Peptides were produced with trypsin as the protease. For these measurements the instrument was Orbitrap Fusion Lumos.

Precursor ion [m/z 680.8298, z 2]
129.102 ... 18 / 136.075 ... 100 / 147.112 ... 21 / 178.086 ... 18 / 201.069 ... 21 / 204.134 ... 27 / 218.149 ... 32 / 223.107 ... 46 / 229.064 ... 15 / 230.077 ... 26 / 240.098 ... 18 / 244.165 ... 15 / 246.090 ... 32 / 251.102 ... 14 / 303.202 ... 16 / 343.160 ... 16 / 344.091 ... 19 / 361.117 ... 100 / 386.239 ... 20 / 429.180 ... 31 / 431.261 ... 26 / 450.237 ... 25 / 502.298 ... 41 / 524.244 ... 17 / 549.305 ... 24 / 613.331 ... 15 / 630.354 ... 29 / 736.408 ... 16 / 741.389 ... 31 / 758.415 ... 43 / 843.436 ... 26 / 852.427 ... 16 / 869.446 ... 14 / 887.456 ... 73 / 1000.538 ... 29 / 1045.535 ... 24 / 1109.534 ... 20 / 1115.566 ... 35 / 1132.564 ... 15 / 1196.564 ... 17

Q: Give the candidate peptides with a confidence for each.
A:
* MNDLEQQANVAK (near certain)

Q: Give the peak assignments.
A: y1 (147.112); y2 (218.149); y4 (431.261); y5 (502.298); y6 (630.354); y7 (758.415); y8 (887.456); y9 (1000.538); y10 (1115.566); b2 (246.090); b3 (361.117); y1-H2O (129.102); y6-NH3 (613.331); y7-NH3 (741.389); y8-H2O (869.446); b2-NH3 (229.064); b3-NH3 (344.091); internal ND (230.077); internal NDL (343.160)

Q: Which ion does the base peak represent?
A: The peak at m/z 361.117 is the ion b3, which here means the first 3 residues (MND), charge 1+.